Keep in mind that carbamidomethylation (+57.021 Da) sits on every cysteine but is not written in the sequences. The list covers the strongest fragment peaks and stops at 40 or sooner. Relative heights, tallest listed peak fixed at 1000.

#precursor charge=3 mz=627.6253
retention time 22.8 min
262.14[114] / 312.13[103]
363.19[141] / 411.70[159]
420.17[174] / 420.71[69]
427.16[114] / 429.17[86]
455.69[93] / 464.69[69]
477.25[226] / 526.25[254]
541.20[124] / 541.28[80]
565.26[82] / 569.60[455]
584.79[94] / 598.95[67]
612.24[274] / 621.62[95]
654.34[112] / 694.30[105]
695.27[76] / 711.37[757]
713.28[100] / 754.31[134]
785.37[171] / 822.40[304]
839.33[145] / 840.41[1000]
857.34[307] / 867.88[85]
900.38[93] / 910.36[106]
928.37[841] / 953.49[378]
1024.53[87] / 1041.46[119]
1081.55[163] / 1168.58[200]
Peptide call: SSHDNATSGAIEGKYTDK (prob. 99%)
Calculated mass: 1879.8548 Da; Precursor error: -0.4 ppm; Explained intensity: 95%; Cleavages seen: 16 of 17; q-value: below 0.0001; Protein match: Mitochondrial outer membrane protein porin (CTHT_0063120, G0SEB1); Protein's organism: Chaetomium thermophilum; Stretches of unproven order: none
Fragment ions: y2 +DK 262.14 | y3 +T 363.19 | y4 +Y 526.25 | y5 +K 654.34 | y6 +G 711.37 | y7 +E 840.41 | y7 2+ 420.71 | y8 +I 953.49 | y8 2+ 477.25 | y9 +A 1024.53 | y10 +G 1081.55 | y10 2+ 541.28 | y11 +S 1168.58 | y11 2+ 584.79 | y15 2+ 785.37 | y16 3+ +H 569.60 | b3 +SSH 312.13 | b4 +D 427.16 | b5 +N 541.20 | b6 +A 612.24 | b7 +T 713.28 | b9 +SG 857.34 | b9 2+ 429.17 | b10 +A 928.37 | b10 2+ 464.69 | b11 +I 1041.46 | b17 2+ 867.88 | y7-H2O 822.40 | y7-H2O 2+ 411.70 | b7-H2O 695.27 | b9-H2O 839.33 | b9-H2O 2+ 420.17 | b10-H2O 910.36 | b10-H2O 2+ 455.69 | a10 900.38 | precursor-H2O 3+ 621.62

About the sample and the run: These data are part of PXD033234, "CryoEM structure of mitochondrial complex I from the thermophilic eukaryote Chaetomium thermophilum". Species sampled: Thermochaetoides thermophila. The sample: material: purified mitochondrial complex I. Protein cleavage by trypsin. MS instrument: Orbitrap Fusion Lumos | fragmentation: HCD.